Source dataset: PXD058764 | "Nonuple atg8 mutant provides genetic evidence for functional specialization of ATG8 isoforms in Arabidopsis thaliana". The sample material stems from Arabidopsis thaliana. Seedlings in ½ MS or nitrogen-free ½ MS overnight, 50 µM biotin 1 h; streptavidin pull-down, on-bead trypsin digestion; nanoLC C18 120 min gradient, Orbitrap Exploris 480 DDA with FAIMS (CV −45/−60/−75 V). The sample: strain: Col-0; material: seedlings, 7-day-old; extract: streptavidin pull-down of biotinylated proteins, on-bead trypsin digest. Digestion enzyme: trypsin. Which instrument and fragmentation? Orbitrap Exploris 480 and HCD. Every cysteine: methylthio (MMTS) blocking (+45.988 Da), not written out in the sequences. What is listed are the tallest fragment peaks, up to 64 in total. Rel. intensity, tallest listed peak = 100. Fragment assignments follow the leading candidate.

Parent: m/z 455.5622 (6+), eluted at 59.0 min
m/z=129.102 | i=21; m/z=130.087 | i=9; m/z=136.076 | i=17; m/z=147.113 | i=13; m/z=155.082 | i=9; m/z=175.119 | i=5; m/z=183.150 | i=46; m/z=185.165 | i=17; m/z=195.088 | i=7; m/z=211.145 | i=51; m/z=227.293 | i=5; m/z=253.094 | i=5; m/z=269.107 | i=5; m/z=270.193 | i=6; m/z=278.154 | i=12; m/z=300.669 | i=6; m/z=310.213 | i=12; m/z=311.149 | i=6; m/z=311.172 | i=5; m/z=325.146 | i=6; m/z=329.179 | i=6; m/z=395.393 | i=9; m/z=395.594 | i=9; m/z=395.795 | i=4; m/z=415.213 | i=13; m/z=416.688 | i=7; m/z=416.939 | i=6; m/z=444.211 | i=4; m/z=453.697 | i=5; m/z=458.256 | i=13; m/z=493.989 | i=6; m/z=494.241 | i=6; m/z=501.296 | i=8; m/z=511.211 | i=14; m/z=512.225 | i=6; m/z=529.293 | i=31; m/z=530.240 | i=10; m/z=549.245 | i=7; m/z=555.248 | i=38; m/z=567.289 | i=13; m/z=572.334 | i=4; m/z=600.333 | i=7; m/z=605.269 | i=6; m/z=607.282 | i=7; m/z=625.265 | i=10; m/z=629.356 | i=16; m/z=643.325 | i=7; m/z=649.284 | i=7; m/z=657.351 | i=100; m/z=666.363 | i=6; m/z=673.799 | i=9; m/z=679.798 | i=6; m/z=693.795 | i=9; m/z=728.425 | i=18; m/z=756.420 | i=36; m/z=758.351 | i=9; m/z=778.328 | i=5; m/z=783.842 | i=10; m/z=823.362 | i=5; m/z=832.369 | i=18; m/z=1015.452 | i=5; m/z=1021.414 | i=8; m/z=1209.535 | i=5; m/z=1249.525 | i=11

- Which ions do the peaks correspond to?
  147.113 [y1], 278.154 [y2], 415.213 [y3], 530.240 [y4], 643.325 [y5], 758.351 [y6], 1015.452 [y8], 1209.535 [y10], 605.269 [y10++], 673.799 [y11++], 783.842 [y13++], 832.369 [y14++], 555.248 [y14+++], 270.193 [b2], 458.256 [b4], 529.293 [b5], 600.333 [b6], 300.669 [b6++], 657.351 [b7], 329.179 [b7++], 756.420 [b8], 129.102 [y1-H2O], 130.087 [y1-NH3], 512.225 [y4-H2O], 823.362 [y14-H2O++], 501.296 [a5], 572.334 [a6], 629.356 [a7], 728.425 [a8], 155.082 [internal PG], 183.150 [internal PL-CO], 195.088 [internal HG], 211.145 [internal PL], 253.094 [internal DH], 269.107 [internal HM], 310.213 [internal VPL], 649.284 [internal PGYHGH], 136.076 [imm. Y]

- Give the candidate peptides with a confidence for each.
  RIMGAAGVPLVPGYHGHEQDIDHMK (99%)

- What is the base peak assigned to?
  It is b7 at m/z 657.351: the first 7 residues (RIMGAAG), charge 1+.